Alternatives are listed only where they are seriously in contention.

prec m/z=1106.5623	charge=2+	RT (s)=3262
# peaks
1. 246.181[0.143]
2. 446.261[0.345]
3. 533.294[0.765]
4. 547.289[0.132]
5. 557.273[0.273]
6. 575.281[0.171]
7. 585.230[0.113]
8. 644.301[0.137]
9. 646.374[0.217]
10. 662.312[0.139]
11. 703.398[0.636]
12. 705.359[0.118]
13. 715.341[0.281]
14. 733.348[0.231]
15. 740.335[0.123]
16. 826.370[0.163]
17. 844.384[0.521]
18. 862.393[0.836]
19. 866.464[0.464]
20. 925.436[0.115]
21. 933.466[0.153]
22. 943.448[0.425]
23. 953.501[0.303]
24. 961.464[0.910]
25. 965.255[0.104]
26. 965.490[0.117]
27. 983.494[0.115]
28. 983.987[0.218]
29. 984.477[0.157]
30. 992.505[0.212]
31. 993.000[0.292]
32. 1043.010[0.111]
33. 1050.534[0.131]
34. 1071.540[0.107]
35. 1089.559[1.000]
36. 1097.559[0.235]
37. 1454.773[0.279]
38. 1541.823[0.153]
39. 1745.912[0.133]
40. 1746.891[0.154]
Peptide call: IDHTGFSPHAAIYSTRPDVK (confidence 90%)
Calculated monoisotopic mass: 2211.1073 Da | Precursor mass error: +1.3 ppm | Bond coverage: 6 of 19 | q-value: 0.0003 | Organism: Homo sapiens
Assignments:
246.181  y(2)
740.335  b(7)-H2O
965.490  y(8)
983.494  y(18)-H2O²⁺
983.987  b(18)²⁺
992.505  y(18)²⁺
993.000  y(18)²⁺ M+1
1097.559  prec-H2O²⁺
1454.773  y(13)
1541.823  y(14)
1745.912  y(16)

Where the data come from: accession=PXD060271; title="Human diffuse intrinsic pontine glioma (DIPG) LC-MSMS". The sample was obtained from Homo sapiens. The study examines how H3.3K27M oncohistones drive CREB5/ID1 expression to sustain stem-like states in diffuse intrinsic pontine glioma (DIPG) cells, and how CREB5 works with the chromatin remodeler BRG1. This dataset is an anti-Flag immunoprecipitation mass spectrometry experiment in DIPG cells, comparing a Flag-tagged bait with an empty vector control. Proteolytic enzyme: trypsin. The measurements used Q Exactive HF as the mass spectrometer and HCD for fragmentation.